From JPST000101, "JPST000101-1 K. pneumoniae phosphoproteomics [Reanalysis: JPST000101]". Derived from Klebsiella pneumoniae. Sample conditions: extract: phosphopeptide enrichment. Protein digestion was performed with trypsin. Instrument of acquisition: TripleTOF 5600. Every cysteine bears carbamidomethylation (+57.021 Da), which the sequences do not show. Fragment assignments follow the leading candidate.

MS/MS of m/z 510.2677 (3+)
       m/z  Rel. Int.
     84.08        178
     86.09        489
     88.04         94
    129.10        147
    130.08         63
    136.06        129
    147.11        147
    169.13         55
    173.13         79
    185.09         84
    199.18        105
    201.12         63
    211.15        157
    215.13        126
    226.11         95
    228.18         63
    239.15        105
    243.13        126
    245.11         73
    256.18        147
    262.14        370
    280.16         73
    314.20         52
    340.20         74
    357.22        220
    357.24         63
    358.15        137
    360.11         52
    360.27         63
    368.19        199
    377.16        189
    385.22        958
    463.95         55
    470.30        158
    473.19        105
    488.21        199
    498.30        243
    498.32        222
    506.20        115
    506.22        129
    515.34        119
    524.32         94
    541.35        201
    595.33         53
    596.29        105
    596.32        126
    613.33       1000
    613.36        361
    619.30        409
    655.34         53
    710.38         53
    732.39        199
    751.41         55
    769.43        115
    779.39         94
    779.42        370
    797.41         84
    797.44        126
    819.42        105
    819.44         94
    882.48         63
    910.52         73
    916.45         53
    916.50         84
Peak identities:
86.09 Imm-L/I
185.09 PS internal
239.15 b2-NH3
245.11 y2-NH3
256.18 b2
262.14 y2
357.22 a3
368.19 b3-NH3
377.16 y3
385.22 b3
473.19 LEDD internal
498.30 b4
506.22 y4
595.33 b5-H2O
596.29 b5-NH3
613.33 b5
619.30 y5
710.38 b6
732.39 y6
779.42 b7-H2O
797.41 b7
819.42 y7
910.52 b8
916.45 y8
Peptide candidates:
#1 RVEIDPSLLEDDK [firm]
Modified residues: none | Formula: C65H109N17O25 | Error: +2.1 ppm | Intensity explained: 56% | Bond coverage: 10 of 12 | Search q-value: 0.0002 | From protein: Nucleoid-associated protein KPN78578_04440 (KPN78578_04440, A6T5N4) | Protein positions: 55-67 | Taxon: Klebsiella pneumoniae | Precursor neutral mass: 1527.781 Da